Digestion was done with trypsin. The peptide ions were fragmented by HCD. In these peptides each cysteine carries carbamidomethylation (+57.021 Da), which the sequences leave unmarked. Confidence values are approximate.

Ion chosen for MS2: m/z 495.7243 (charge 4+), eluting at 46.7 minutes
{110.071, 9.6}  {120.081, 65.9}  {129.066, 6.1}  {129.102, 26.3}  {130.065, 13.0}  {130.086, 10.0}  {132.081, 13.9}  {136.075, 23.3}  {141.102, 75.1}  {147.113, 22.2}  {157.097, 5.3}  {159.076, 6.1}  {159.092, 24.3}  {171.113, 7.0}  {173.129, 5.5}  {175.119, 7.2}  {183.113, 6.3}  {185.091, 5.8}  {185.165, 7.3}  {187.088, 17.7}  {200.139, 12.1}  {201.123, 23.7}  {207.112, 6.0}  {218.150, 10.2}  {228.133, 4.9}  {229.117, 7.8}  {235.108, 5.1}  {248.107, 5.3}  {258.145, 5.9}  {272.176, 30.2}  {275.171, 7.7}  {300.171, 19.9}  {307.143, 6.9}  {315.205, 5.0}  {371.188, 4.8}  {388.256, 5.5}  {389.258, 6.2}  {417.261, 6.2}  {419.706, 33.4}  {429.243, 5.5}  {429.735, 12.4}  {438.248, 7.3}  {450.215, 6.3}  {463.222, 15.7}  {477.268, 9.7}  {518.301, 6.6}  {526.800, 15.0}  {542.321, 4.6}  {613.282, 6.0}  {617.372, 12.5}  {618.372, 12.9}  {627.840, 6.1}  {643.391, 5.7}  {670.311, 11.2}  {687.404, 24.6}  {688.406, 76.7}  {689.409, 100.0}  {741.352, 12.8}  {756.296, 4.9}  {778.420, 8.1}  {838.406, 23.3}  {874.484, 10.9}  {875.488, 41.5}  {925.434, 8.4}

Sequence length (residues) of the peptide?
It contains 18 residues.

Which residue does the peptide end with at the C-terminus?
It is lysine (K).

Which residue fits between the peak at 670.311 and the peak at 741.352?
It works out to 71.041, which fits alanine (A) (residue mass 71.037).

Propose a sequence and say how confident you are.
FSGWYDADLSPAGHEEAK
Estimated confidence: high

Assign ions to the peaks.
110.071: imm. H, 120.081: imm. F, 129.102: y1-H2O, 130.086: y1-NH3, 136.075: imm. Y, 147.113: y1, 159.092: imm. W, 200.139: y2-H2O, 201.123: y2-NH3, 207.112: a2, 218.150: y2, 235.108: b2, 419.706: y8^2+, 463.222: y9^2+, 670.311: y6, 741.352: y7, 756.296: b6, 838.406: y8, 925.434: y9

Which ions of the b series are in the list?
b2 and b6.